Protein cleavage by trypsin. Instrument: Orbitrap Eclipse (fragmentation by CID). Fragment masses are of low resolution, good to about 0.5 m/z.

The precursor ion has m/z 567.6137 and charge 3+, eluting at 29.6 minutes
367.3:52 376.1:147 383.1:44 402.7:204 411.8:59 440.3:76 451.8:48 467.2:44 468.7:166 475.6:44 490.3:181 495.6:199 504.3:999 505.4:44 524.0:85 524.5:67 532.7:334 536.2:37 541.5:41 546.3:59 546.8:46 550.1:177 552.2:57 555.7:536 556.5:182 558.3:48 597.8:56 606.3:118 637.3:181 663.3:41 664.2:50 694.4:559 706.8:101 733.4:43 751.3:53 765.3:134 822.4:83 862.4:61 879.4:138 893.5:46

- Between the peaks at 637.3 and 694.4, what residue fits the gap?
  The two peaks differ by 57.1; this matches glycine (G), residue mass 57.0.

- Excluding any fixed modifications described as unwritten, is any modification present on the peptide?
  Yes, the peptide is modified: a TMTpro tag on the N-terminus.

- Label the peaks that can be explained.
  {"y3": 376.1, "y4": 490.3, "y5": 637.3, "y6": 694.4, "y7": 765.3, "y7^2+": 383.1, "y8": 879.4, "y8^2+": 440.3, "b4": 664.2, "b5": 751.3, "b6": 822.4, "b7^2+": 468.7, "b8^2+": 504.3, "b9^2+": 532.7, "b10^2+": 606.3, "b11^2+": 663.3, "b12^2+": 706.8, "y8-NH3": 862.4, "b5-H2O": 733.4, "b9-H2O^2+": 524.0}

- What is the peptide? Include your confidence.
  [+304.2071]-QSSGSANAGFNSNR - confident, 99%